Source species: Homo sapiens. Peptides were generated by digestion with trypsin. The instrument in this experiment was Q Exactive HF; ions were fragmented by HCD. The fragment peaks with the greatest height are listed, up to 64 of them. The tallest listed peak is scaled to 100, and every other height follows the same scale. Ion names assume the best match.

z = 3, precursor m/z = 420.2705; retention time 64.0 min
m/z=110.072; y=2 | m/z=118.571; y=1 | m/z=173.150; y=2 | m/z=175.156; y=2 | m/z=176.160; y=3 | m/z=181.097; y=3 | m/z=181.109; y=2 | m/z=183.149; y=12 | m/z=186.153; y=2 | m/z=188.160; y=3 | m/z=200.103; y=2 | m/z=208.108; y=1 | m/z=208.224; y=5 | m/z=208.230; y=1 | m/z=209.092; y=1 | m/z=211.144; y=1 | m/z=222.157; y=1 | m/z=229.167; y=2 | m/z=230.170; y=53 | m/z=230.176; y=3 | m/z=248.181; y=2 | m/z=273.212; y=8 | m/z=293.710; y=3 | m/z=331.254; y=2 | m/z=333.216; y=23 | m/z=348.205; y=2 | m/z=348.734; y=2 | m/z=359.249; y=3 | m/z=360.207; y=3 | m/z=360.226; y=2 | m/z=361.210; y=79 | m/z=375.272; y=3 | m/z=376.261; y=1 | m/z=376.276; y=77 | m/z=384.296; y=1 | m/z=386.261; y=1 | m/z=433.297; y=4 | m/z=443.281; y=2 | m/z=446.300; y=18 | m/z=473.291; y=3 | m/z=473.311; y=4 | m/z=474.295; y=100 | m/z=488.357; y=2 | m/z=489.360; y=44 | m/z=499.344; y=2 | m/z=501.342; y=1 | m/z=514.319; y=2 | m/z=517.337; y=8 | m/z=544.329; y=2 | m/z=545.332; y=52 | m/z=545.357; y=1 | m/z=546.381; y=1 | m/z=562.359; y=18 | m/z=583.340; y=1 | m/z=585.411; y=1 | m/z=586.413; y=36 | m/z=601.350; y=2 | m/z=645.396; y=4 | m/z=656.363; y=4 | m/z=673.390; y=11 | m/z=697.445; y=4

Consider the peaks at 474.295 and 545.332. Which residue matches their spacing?
Delta = 71.037; match: alanine (A) (residue mass 71.037).

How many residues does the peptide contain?
7 residues long.

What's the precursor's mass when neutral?
Applying (m/z − 1.00728) × 3 yields 1257.790 Da.

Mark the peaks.
376.276: y1; 489.360: y2; 586.413: y3; 293.710: y3++; 361.210: b1; 474.295: b2; 545.332: b3; 673.390: b4; 359.249: y1-NH3; 697.445: y4-NH3; 656.363: b4-NH3; 333.216: a1; 446.300: a2; 517.337: a3; 645.396: a4; 183.149: PL-CO internal; 200.103: AQ internal; 211.144: PL internal; 230.170: tag ion

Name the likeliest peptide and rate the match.
[TMT6plex]-MLAQPLK[TMT6plex]
Conf.: 99%